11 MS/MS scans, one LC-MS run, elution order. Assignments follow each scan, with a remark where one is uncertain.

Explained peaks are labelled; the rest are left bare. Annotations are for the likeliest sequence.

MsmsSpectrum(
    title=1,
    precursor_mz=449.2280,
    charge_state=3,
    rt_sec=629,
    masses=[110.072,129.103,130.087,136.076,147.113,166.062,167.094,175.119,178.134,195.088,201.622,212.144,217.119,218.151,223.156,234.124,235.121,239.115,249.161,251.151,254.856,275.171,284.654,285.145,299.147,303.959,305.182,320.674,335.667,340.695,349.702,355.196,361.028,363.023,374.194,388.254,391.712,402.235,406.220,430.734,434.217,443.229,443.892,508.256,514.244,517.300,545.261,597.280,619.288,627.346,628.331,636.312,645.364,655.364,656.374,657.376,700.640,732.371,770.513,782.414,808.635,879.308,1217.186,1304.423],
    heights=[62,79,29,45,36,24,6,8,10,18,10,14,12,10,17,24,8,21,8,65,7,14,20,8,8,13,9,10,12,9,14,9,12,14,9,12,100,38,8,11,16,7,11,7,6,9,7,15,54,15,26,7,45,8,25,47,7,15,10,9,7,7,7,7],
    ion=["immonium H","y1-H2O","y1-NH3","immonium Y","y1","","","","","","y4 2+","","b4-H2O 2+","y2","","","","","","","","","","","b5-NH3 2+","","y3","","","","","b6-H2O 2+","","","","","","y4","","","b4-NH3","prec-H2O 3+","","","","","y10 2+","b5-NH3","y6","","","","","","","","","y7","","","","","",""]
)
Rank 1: QKGHYIGC[+57.0215]PSAK
Confidence: 0.99
Not ruled out: nothing close
Chemical formula: C58H92N18O17S; Intensity explained: 38%; Observed mass: 1344.662 Da
Apparently also in the isolation window: LHQELGAK [z=2] - b2 251.15, y3 275.17, y4 388.25, b4 508.26, y5 517.30, y7 782.41

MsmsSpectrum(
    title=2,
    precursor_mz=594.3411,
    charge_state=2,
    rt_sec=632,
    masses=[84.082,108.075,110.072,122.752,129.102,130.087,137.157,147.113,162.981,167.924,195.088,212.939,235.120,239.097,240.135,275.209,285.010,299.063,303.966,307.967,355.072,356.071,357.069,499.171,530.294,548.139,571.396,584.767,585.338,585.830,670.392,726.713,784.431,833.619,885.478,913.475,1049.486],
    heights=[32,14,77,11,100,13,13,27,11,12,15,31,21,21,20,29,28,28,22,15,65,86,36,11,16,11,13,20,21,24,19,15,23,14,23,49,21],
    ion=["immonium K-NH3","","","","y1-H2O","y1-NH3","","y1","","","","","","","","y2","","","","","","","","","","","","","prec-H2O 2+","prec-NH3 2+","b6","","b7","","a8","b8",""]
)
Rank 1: RASEILNEKK
Confidence: 0.90
Not ruled out: nothing close
Chemical formula: C50H90N16O17; Intensity explained: 36%; Observed mass: 1186.668 Da

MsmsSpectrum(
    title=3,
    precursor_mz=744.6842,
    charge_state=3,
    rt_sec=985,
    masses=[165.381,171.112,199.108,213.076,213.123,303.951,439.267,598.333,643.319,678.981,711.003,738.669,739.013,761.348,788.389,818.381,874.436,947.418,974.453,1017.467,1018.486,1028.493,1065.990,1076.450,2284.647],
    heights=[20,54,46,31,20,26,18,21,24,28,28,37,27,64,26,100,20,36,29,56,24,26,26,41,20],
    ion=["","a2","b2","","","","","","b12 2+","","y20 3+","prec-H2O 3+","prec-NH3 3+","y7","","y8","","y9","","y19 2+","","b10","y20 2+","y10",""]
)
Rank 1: TPSAEGDKELKEEGPNSSSNR
Confidence: 0.90
Not ruled out: nothing close
Chemical formula: C89H146N28O39; Intensity explained: 67%; Observed mass: 2231.031 Da

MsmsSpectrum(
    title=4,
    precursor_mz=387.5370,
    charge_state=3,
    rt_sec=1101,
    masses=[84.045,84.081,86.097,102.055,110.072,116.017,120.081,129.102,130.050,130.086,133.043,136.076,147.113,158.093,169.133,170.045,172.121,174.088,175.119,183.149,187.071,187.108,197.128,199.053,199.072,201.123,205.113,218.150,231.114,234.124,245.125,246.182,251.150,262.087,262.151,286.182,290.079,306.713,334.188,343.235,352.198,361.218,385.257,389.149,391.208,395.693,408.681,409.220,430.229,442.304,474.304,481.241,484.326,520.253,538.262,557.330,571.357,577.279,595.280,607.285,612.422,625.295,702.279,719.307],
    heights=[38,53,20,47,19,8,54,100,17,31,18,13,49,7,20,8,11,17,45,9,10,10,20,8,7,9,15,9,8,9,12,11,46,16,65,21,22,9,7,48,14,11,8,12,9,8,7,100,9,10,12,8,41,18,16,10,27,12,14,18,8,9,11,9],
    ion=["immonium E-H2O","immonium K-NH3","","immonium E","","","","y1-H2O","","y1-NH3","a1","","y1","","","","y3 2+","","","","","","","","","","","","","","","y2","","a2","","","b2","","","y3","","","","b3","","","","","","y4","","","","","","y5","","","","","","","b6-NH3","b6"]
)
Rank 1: C[+57.0215]EVSKDVPVK
Confidence: 0.99
Not ruled out: nothing close
Chemical formula: C49H85N13O17S; Intensity explained: 37%; Observed mass: 1159.589 Da
Apparently also in the isolation window: LHTESGEFSR [z=3] - y1 175.12, b2 251.15, y2 262.15, b3 352.20, y3 409.22, b4 481.24, y4 538.26, y5 595.28, b6 625.30

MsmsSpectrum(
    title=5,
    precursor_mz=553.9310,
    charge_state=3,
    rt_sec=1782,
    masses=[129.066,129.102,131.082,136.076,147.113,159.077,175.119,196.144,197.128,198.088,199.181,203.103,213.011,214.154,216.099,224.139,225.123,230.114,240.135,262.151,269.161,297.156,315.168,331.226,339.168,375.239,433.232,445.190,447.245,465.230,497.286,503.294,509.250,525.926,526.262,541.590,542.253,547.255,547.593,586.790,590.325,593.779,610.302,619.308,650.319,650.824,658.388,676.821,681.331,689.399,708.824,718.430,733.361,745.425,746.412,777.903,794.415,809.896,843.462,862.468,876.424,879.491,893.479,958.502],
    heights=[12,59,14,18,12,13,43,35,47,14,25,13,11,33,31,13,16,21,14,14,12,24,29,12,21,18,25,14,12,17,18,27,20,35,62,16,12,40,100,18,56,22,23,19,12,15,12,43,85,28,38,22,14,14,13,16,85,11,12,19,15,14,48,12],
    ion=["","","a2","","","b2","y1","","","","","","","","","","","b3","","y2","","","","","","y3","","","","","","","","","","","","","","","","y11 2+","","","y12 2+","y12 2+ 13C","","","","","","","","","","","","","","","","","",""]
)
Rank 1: SAAMLGNSEDHTALSR
Confidence: 0.80
Not ruled out: nothing close
Observed mass: 1658.771 Da
Apparently also in the isolation window: NTVIATGGYGR [z=2] - b2 216.10, b3 315.17, y5 509.25, y7 681.33, y8 794.42

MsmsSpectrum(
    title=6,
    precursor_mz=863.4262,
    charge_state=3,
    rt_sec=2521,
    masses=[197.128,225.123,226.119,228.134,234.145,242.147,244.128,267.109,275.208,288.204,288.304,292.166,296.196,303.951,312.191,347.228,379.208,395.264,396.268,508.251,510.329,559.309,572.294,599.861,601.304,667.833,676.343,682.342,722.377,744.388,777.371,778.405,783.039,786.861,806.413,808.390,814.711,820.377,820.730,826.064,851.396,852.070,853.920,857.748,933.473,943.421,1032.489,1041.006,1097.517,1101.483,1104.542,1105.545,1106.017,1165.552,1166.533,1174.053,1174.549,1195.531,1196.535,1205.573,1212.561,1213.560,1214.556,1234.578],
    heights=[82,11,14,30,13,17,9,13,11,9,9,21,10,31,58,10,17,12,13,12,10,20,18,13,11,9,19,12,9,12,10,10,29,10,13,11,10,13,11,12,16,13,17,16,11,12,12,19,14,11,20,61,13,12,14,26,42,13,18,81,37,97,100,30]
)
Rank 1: no confident match
Observed mass: 2587.257 Da

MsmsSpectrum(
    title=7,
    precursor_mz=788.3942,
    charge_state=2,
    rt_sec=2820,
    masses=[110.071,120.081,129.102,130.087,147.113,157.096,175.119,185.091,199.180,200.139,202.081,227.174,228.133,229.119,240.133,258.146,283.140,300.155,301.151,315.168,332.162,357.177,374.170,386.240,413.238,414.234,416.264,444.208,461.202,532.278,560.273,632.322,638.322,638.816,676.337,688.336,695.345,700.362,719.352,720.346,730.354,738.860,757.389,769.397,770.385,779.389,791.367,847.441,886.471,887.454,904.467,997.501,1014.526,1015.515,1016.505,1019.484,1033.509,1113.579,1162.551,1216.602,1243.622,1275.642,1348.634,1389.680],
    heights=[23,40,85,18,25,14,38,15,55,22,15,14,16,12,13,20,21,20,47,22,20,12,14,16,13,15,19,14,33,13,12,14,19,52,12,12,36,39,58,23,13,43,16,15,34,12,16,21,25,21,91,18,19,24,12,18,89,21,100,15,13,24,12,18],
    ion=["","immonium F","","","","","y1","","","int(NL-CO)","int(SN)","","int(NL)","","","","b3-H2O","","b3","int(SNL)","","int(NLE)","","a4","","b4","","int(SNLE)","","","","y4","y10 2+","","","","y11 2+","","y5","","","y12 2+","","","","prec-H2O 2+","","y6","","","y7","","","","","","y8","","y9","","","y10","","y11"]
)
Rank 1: VSNLEEGKSYFFR
Confidence: 0.99
Not ruled out: nothing close
Chemical formula: C72H106N18O22; Intensity explained: 48%; Observed mass: 1574.774 Da

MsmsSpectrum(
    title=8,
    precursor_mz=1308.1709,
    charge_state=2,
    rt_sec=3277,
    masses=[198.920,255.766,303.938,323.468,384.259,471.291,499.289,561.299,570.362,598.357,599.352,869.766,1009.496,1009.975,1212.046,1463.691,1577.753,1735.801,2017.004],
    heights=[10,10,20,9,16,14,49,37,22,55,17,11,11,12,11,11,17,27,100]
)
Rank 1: no peptide assigned
Observed mass: 2614.327 Da

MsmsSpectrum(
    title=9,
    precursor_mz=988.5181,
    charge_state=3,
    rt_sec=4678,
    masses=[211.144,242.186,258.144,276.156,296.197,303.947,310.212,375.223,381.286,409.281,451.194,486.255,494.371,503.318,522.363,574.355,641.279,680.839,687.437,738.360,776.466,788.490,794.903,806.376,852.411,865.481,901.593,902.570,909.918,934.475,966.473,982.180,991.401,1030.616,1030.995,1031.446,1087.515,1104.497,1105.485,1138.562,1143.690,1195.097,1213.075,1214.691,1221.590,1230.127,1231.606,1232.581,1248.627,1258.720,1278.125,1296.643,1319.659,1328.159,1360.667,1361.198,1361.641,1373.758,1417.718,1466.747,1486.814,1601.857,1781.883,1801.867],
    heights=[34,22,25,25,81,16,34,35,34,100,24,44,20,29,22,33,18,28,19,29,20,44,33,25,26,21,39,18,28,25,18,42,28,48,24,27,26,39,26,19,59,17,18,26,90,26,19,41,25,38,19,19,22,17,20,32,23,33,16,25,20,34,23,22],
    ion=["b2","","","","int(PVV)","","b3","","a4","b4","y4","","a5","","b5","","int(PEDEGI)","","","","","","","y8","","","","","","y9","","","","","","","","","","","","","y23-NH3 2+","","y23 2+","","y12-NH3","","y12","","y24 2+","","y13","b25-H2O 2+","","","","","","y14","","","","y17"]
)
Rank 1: IPVVLPEDEGIYTAFASNIKGNAIC[+57.0215]SGK
Confidence: 0.90
Not ruled out: nothing close
Chemical formula: C132H211N33O42S; Intensity explained: 35%; Observed mass: 2962.532 Da

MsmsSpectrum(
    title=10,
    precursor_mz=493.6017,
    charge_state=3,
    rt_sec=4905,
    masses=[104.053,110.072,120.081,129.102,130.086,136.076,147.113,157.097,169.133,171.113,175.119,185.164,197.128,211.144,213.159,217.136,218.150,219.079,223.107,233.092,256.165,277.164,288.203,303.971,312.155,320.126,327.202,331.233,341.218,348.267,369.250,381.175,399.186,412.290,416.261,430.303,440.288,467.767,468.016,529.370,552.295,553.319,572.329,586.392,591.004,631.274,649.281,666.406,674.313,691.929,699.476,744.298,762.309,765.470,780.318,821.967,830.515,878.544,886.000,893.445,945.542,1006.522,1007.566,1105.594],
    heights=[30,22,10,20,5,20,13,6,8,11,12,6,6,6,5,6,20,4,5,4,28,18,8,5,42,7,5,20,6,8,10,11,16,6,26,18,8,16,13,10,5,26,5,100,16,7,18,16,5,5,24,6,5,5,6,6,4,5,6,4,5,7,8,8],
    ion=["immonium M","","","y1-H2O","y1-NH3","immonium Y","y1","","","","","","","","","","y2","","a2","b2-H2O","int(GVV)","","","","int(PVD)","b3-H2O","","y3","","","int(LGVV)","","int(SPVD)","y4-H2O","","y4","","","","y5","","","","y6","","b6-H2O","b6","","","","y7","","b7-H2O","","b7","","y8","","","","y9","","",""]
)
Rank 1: YSSPVDMLGVVLAK
Confidence: 0.99
Not ruled out: nothing close
Chemical formula: C67H111N15O20S; Intensity explained: 55%; Observed mass: 1477.783 Da

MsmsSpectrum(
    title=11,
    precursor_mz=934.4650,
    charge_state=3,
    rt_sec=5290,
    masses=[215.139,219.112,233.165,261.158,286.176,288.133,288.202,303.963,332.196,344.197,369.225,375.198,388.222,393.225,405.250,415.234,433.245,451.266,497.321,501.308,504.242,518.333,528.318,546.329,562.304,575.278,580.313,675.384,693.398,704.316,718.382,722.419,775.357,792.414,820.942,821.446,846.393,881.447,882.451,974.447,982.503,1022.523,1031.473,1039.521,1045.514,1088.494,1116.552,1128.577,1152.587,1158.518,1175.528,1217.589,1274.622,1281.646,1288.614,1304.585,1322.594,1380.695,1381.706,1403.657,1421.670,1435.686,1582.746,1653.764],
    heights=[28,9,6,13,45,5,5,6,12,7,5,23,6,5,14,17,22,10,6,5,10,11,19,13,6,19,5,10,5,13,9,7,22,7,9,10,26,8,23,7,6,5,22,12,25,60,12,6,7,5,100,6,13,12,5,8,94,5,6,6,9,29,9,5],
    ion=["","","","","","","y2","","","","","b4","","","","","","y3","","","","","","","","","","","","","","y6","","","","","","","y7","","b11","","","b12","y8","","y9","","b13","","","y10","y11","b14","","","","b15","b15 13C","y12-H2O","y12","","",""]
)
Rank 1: LGFGGPVGPEAGLEVFGTAYC[+57.0215]SALYLR
Confidence: 0.90
Not ruled out: nothing close
Chemical formula: C129H193N31O37S; Intensity explained: 19%; Observed mass: 2800.373 Da

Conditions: Species sampled: Mus musculus. Tissue proteins run briefly into an SDS-PAGE gel, single band excised, trypsin digested; label-free shotgun LC-MS/MS on a Q Exactive HF; Mascot search against mouse SwissProt. The proteins had been digested by trypsin. These are HCD spectra acquired on Q Exactive HF.